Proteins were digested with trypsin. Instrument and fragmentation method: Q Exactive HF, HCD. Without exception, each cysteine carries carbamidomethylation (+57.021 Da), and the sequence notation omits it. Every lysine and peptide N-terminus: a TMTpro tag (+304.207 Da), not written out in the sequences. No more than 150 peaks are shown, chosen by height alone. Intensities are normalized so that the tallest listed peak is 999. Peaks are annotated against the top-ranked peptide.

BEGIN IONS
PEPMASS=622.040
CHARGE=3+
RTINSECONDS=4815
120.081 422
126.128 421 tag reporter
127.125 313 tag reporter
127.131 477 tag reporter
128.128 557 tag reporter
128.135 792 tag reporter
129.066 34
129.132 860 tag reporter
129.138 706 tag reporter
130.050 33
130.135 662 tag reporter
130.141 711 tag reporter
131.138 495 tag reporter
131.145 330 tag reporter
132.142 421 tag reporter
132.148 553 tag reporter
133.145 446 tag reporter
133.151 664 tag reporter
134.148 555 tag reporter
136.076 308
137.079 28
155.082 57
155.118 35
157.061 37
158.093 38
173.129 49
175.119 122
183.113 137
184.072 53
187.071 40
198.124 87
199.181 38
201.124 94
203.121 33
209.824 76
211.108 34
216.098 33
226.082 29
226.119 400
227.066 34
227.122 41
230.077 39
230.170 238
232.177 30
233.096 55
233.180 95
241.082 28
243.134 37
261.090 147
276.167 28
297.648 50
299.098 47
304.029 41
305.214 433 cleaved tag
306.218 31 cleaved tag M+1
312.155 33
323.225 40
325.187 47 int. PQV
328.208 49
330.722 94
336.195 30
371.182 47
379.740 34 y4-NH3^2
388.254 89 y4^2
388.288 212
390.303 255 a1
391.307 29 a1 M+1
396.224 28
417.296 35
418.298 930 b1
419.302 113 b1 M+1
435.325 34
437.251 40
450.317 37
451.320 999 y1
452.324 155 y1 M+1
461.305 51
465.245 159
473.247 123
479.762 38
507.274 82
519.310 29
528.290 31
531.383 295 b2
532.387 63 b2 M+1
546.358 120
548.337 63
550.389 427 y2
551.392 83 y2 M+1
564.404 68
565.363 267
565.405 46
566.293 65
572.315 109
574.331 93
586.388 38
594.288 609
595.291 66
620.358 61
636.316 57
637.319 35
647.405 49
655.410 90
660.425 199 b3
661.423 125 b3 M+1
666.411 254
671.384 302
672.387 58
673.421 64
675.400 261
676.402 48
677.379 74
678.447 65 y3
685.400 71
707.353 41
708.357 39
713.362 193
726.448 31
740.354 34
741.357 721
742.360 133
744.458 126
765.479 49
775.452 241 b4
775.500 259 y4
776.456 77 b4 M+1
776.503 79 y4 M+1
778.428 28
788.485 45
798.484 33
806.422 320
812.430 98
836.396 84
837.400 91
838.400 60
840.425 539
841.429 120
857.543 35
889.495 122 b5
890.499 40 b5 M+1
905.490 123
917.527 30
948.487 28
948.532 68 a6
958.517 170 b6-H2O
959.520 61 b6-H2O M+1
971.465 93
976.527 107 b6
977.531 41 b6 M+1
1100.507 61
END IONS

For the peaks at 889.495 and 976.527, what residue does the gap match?
The separation is 87.032, consistent with serine (S) at residue mass 87.032.

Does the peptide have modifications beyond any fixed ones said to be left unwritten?
Negative.

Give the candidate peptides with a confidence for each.
ILEDNSIPQVK
Match confidence: confident

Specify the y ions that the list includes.
y1, y2, y3 and y4.

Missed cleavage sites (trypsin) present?
There are none.

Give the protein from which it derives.
Pyruvate dehydrogenase E1 component subunit beta, mitochondrial (Pdhb, P49432), residues 337 to 347.